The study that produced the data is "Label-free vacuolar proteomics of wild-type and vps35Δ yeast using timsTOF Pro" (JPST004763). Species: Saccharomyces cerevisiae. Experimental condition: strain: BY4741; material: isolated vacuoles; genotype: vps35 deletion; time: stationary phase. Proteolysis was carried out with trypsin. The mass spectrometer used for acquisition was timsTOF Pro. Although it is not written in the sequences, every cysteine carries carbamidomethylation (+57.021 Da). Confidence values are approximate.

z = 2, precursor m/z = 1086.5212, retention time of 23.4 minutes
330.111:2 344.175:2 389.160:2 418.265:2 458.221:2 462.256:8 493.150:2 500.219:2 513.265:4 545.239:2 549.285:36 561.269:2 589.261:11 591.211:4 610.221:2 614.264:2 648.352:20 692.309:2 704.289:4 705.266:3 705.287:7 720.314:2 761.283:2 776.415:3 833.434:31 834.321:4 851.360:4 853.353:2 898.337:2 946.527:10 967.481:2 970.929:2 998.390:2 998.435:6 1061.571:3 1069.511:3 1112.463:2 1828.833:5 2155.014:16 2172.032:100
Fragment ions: 462.256 -> y4, 549.285 -> y5 +S, 648.352 -> y6 +V, 776.415 -> y7 +Q, 833.434 -> y8 +G, 946.527 -> y9 +I, 1828.833 -> y16, 344.175 -> b3 +TLE, 458.221 -> b4 +N, 589.261 -> b5 +M, 704.289 -> b6 +D, 851.360 -> b7 +F, 998.435 -> b8 +F, 1112.463 -> b9 +N, 970.929 -> y17-NH3^2, 834.321 -> b7-NH3, 561.269 -> a5, 2172.032 -> parent
Likeliest peptide: TLENMDFFNNIGQVSDSLK - secure, 99%
PTMs: none
Monoisotopic mass: 2171.0205 Da
Precursor mass error: +3.4 ppm
Bonds covered: 13 of 18
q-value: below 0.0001
Protein match: GTPase-activating protein BEM2/IPL2 (BEM2, P39960)
Protein positions: 1056-1074
Organism: Saccharomyces cerevisiae
Order not shown by the fragments: T1-E3, D16-K19